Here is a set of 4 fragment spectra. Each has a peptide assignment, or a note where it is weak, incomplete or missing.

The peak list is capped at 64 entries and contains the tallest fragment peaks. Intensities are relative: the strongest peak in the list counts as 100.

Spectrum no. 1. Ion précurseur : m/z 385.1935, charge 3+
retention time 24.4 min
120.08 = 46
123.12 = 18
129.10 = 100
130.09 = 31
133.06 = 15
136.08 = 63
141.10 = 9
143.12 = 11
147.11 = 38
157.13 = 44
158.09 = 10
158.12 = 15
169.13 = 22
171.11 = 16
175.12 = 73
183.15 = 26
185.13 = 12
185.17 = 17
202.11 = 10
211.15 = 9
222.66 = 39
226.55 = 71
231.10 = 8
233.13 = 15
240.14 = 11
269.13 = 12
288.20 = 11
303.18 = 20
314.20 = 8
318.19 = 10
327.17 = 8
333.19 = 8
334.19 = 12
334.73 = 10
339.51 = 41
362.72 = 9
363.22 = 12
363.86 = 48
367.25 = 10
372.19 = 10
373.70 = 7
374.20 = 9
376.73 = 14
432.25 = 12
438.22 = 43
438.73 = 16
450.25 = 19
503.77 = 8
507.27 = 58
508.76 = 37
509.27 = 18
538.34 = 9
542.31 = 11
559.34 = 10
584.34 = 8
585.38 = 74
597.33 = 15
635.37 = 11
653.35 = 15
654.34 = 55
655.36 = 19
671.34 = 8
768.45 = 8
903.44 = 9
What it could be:
1) M(+15.99)LEEKGFQR, probability 99%
Elemental formula: C49H80N14O16S
Calculated monoisotopic mass: 1152.5597 Da
Error: -0.9 ppm
Protein: Probable glycine dehydrogenase (decarboxylating) subunit 1 (gcvPA, H9UCE7)
Assignments: 175.12 (y1+); 507.27 (y4+); 363.86 (prec-CH4SO+++); 120.08 (imm. F); 438.22 (y7-H2O++); 303.18 (y2+); 450.25 (y3+); 233.13 (a2+); 635.37 (y5+); 158.09 (y1-NH3+); 318.19 (y5++); 503.77 (y8++); 373.70 (y6-H2O++)

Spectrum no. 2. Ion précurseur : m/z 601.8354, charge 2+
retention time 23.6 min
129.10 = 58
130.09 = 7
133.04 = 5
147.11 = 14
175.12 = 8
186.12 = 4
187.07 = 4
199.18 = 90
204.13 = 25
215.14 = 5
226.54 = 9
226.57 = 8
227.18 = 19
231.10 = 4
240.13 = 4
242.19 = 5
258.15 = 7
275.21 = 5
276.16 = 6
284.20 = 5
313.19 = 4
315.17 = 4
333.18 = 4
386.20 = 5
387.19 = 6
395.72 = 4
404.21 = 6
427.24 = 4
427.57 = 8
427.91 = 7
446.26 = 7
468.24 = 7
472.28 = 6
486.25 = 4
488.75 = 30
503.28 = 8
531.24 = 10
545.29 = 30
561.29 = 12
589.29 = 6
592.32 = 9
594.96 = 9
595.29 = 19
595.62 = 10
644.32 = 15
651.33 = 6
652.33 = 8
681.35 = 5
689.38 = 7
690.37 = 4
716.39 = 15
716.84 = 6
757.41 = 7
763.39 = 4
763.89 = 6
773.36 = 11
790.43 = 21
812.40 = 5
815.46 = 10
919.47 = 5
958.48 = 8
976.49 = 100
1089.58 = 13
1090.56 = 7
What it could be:
1) IIGETKDIEGK, probability 50%
2) LIGETKDIEGK, probability 50%
These differ only by I and L, which have the same mass.
Assignments (first sequence): 976.49 (y9+); 199.18 (a2+); 129.10 (y1-H2O+); 488.75 (y9++); 545.29 (y10++); 204.13 (y2+); 790.43 (y7+); 227.18 (b2+); 147.11 (y1+); 1089.58 (y10+); 561.29 (y5+); 958.48 (y9-H2O+); 130.09 (y1-NH3+); 446.26 (y4+); 689.38 (y6+); 757.41 (b7+); 284.20 (b3+); 919.47 (y8+); 333.18 (y3+); 395.72 (y7++); 486.25 (int KDIE); 186.12 (y2-H2O+); 427.24 (b8-NH3++); 315.17 (y3-H2O+); 187.07 (int GE); 231.10 (int ET)

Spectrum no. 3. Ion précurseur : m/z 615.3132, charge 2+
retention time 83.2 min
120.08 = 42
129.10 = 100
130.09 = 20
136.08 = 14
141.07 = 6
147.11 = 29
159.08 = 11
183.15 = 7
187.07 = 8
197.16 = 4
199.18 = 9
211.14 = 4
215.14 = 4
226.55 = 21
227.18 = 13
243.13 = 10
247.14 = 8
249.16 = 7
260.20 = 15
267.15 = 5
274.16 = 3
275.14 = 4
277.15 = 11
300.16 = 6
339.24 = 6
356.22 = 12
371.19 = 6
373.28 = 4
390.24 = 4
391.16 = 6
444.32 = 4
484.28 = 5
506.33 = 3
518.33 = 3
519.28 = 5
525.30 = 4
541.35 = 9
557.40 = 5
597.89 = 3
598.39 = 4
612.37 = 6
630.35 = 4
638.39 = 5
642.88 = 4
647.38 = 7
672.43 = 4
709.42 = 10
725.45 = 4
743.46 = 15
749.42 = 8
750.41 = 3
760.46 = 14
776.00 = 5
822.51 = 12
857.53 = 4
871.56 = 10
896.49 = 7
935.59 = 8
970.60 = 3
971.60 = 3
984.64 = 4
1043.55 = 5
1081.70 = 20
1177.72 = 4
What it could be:
1) GEFFNEFVIK, probability 99%
Elemental formula: C60H84N12O16
Calculated monoisotopic mass: 1228.6128 Da
Error: -0.8 ppm
Protein: Probable glycine dehydrogenase (decarboxylating) subunit 1 (gcvPA, H9UCE7)
Assignments: 129.10 (y1-H2O+); 120.08 (imm. F); 147.11 (y1+); 130.09 (y1-NH3+); 260.20 (y2+); 159.08 (a2+); 749.42 (y6+); 187.07 (b2+); 896.49 (y7+); 391.16 (int FNE); 1043.55 (y8+); 506.33 (y4+)
Probable co-eluting peptide: KYLLELPLKADIALIK (3+, m/z 614.39): 373.28 (y3+); 444.32 (y4+); 518.33 (b4+); 557.40 (y5+); 647.38 (b5+); 672.43 (y6+); 760.46 (b6+); 871.56 (y8+); 970.60 (b8+); 984.64 (y9+); 1081.70 (y10+)

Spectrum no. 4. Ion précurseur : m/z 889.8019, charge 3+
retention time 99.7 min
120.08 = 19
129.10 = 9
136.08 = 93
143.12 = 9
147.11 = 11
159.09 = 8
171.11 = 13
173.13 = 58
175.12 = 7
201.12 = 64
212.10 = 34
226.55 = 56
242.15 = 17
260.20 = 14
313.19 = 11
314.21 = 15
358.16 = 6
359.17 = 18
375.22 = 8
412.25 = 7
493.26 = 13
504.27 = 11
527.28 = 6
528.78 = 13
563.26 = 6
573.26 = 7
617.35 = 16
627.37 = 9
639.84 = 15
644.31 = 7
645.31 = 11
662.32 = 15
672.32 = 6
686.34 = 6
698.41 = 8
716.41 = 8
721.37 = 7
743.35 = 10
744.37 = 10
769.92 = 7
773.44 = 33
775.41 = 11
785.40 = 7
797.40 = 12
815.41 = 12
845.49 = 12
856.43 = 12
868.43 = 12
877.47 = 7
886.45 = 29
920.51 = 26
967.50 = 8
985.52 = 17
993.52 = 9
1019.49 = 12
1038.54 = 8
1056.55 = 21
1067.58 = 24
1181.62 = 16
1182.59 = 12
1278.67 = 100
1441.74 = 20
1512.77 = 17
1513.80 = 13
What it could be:
1) SLLSEDVAAVAVAYPNFFGVIEDLK, probability 99%
Elemental formula: C124H191N27O38
Calculated monoisotopic mass: 2666.3843 Da
Error: -0.2 ppm
Protein: Probable glycine dehydrogenase (decarboxylating) subunit 1 (gcvPA, H9UCE7)
Assignments: 1278.67 (y11+); 136.08 (imm. Y); 201.12 (b2+); 173.13 (a2+); 212.10 (int PN); 773.44 (y7+); 886.45 (b9+); 920.51 (y8+); 1067.58 (y9+); 1056.55 (b11+); 1441.74 (y12+); 120.08 (imm. F); 359.17 (int PNF); 985.52 (b10+); 1512.77 (y13+); 242.15 (int VAA); 617.35 (y5+); 1181.62 (y10+); 639.84 (y11++); 314.21 (b3+); 260.20 (y2+); 171.11 (int VA); 797.40 (b8-H2O+); 815.41 (b8+); 868.43 (b9-H2O+); 645.31 (b6+); 504.27 (y4+); 147.11 (y1+); 313.19 (int AAVA); 744.37 (b7+); 129.10 (y1-H2O+); 143.12 (int VA-CO); 716.41 (y6+); 967.50 (b10-H2O+); 1038.54 (b11-H2O+); 698.41 (y6-H2O+); 375.22 (y3+); 721.37 (y12++); 785.40 (y22+++); 563.26 (int PNFFG); 358.16 (int IED)

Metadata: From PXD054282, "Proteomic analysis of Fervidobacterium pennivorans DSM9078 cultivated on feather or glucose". Sample source (organism): Fervidobacterium pennivorans DSM 9078. Peptides were produced with trypsin as the protease. These spectra were measured on Orbitrap Exploris 480.